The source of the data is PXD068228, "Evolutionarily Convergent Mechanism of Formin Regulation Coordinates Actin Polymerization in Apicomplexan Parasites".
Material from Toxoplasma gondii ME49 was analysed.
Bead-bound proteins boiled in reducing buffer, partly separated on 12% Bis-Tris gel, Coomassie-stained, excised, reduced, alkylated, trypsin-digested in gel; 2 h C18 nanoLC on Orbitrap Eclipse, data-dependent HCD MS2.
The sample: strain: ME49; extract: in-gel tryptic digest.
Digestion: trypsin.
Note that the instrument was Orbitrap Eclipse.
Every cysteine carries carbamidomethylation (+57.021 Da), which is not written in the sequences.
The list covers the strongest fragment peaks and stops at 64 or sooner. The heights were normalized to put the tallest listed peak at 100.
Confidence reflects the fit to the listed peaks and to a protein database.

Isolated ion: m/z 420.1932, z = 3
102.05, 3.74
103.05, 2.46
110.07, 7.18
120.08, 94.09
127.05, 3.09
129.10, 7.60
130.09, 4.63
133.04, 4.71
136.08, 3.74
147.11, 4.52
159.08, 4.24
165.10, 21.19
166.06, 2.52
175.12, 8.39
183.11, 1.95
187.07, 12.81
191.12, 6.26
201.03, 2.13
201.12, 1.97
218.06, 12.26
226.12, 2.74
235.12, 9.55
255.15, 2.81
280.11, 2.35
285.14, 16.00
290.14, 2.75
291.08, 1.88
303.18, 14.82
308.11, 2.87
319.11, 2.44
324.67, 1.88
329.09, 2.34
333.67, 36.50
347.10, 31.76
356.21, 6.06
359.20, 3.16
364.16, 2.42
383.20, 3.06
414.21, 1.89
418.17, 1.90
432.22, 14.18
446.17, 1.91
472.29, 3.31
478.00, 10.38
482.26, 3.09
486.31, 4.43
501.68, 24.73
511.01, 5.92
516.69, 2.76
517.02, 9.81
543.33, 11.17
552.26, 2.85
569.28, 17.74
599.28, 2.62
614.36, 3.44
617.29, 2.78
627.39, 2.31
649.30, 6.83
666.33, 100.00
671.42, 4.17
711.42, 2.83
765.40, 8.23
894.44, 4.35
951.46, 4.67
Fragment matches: [(175.12, "y1 +R"), (303.18, "y2 +Q"), (432.22, "y3 +E"), (569.28, "y4 +H"), (285.14, "y4++"), (666.33, "y5 +P"), (333.67, "y5++"), (765.40, "y6 +V"), (383.20, "y6++"), (894.44, "y7 +E"), (951.46, "y8 +G"), (308.11, "b2 +FC"), (414.21, "y3-H2O"), (552.26, "y4-NH3"), (649.30, "y5-NH3"), (324.67, "y5-H2O++"), (280.11, "a2"), (159.08, "int. GE-CO"), (187.07, "int. GE"), (218.06, "int. CG"), (235.12, "int. PH"), (329.09, "int. CGE-H2O"), (347.10, "int. CGE"), (364.16, "int. PHE"), (446.17, "int. CGEV"), (102.05, "immonium E"), (110.07, "immonium H"), (120.08, "immonium F"), (133.04, "immonium C(cam)")]
Best hit: FCGEVPHEQR
Certainty: 99%
Runners-up: n/a
Modified residues: only the fixed ones; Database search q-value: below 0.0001; Protein match: AT hook motif domain-containing protein (TGME49_278750, S8ESJ7); Location: 107-116; Order taken from the database: F1-C2